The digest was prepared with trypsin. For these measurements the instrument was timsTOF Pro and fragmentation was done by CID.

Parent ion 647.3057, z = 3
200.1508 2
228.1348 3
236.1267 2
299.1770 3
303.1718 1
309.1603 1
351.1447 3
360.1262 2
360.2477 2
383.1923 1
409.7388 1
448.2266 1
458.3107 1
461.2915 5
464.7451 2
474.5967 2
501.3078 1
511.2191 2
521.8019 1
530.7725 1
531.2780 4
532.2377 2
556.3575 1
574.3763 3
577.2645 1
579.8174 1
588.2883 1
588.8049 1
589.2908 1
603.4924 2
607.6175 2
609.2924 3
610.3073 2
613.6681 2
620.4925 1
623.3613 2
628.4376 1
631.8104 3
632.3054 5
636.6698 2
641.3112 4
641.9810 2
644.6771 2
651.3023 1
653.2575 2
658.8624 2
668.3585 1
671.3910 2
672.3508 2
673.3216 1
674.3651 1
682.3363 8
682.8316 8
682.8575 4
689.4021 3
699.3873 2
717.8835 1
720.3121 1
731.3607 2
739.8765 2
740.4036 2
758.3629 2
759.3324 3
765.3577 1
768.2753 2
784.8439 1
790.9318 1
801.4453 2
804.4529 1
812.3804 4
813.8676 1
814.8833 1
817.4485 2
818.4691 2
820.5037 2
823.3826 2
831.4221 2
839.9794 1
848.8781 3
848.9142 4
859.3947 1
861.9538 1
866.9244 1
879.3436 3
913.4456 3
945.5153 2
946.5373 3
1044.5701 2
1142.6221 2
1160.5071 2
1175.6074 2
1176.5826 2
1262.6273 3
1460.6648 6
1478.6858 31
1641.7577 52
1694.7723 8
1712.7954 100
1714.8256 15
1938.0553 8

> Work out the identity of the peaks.
461.2915 -> y4+; 574.3763 -> y5+; 689.4021 -> y6+; 817.4485 -> y7+; 945.5153 -> y8+; 530.7725 -> y9++; 588.2883 -> y10++; 1262.6273 -> y11+; 631.8104 -> y11++; 682.3363 -> y12++; 1478.6858 -> y13+; 1641.7577 -> y14+; 1712.7954 -> y15+; 913.4456 -> y16++; 228.1348 -> b2+; 299.1770 -> b3+; 577.2645 -> b5+; 765.3577 -> b7+; 556.3575 -> y5-H2O+; 671.3910 -> y6-H2O+; 464.7451 -> y8-NH3++; 673.3216 -> y12-H2O++; 1460.6648 -> y13-H2O+; 812.3804 -> y14-H2O++; 1694.7723 -> y15-H2O+; 641.3112 -> prec-H2O+++; 682.8316 -> y12++ isotope

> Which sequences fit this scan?
  (+57.02)-GLAYDTSDDQQDITRGK (probable)

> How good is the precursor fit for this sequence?
That is an error of +1.7 ppm, since the calculated m/z is 647.3046.

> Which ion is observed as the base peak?
At m/z 1712.7954: y15+, corresponding to the last 15 residues (AYDTSDDQQDITRGK), charge 1+.

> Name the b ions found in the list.
b2, b3, b5 and b7.